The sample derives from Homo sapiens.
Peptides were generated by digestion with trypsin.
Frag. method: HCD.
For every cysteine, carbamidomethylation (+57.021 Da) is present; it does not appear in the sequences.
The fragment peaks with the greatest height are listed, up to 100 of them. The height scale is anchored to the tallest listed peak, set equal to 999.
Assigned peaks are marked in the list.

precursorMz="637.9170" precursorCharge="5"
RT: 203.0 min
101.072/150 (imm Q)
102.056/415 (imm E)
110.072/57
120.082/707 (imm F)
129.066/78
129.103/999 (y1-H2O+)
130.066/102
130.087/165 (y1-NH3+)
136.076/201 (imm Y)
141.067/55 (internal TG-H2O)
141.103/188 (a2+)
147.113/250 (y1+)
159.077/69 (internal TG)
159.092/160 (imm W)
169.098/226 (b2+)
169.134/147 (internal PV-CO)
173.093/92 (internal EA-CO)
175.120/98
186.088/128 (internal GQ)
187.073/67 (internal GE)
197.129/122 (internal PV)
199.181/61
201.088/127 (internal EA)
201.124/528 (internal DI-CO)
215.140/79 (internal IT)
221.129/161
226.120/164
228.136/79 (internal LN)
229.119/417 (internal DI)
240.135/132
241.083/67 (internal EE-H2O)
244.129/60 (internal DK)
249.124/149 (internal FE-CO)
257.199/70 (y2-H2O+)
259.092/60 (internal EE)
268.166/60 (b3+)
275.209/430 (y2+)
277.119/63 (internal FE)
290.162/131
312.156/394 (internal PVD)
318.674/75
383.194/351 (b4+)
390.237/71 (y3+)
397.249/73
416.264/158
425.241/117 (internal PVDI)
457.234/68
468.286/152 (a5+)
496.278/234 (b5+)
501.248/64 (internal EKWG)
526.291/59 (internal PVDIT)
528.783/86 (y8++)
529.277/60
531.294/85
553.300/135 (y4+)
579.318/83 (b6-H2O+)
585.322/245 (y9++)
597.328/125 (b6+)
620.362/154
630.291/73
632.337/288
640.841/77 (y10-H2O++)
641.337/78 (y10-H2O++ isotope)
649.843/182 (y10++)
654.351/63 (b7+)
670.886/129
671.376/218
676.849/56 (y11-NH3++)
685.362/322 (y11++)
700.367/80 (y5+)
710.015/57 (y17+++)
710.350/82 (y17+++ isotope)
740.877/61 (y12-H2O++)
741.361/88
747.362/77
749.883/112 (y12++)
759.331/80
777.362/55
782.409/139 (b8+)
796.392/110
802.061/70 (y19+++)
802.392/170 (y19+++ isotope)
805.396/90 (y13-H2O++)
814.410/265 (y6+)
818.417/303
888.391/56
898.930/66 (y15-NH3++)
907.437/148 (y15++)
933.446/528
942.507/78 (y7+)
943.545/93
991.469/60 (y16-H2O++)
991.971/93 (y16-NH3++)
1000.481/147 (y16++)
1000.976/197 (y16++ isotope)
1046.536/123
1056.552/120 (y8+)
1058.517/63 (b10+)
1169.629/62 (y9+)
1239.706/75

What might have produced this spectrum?
APVDITGQFEKWGEEEAELNKNFYDKK, 0.99

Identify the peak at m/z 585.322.
The ion at m/z 585.322 is y9++, corresponding to the last 9 residues (LNKNFYDKK), charge 2+.

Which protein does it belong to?
Cysteine--tRNA ligase, cytoplasmic (CARS1, P49589), residues 472 to 498.

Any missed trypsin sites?
Cleavage did not occur after K11, K21 and K26; the total is 3.

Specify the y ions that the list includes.
y1, y2, y3, y4, y5, y6, y7, y8, y9, y10, y11, y12, y15, y16, y17 and y19.